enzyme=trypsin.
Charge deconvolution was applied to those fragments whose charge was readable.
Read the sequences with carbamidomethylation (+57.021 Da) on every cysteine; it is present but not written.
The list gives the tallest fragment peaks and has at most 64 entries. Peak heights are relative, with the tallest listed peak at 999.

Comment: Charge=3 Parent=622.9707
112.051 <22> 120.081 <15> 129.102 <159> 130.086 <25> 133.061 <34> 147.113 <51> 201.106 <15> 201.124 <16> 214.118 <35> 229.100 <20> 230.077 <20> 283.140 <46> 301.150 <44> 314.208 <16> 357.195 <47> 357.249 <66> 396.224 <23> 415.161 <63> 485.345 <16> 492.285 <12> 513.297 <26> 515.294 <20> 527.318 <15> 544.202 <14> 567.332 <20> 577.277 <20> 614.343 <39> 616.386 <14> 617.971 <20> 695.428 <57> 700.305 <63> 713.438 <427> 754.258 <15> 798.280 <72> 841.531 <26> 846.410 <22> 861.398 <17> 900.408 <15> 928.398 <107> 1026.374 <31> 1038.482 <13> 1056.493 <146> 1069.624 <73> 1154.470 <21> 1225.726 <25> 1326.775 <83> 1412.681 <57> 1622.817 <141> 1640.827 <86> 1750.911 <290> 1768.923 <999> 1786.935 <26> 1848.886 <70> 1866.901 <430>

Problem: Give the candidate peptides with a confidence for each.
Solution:
  (pyro)-QDS(ph)FTRPMKPMKPLK [probable]
  (pyro)-QDSFT(ph)RPMKPMKPLK [unlikely]

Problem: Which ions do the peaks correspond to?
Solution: 120.081 (immonium F) | 129.102 (y1-H2O) | 130.086 (y1-NH3) | 147.113 (y1) | 357.195 (internal PMK) | 357.249 (y3) | 485.345 (y4) | 513.297 (internal RPMK) | 544.202 (b5-H3PO4) | 567.332 (internal PMKPL) | 577.277 (b10-H3PO4++) | 616.386 (y5) | 700.305 (b6-H3PO4) | 713.438 (y6) | 798.280 (b6) | 841.531 (y7) | 928.398 (b8-H3PO4) | 1026.374 (b8) | 1056.493 (b9-H3PO4) | 1069.624 (y9) | 1154.470 (b9) | 1225.726 (y10) | 1326.775 (y11) | 1412.681 (b12-H3PO4) | 1622.817 (b14-H3PO4) | 1640.827 (y13) | 1866.901 (precursor)

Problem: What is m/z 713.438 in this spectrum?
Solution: The signal at m/z 713.438 corresponds to y6, namely the last 6 residues (PMKPLK), charge 1+.

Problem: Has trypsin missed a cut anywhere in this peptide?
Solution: Count: 0.

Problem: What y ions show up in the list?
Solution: y1, y3, y4, y5, y6, y7, y9, y10, y11 and y13.

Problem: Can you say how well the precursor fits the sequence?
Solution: By calculation the m/z is 622.9717, which means an error of -1.6 ppm.